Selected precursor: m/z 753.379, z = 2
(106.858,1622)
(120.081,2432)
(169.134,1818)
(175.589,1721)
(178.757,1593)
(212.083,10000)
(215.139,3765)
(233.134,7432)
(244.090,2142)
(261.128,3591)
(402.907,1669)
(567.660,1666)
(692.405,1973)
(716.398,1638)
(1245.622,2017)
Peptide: M(+15.99)IVTNDQELEGLK
Estimated confidence: 0.60
Observed mass: 1504.743 Da
Peak annotations:
a2	233.134
b2	261.128
y11	1245.622

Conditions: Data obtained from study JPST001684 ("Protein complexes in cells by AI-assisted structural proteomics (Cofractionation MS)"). Sample organism: Bacillus subtilis subsp. subtilis str. 168. Peptides were produced with trypsin as the protease. The peptides were measured on Q Exactive.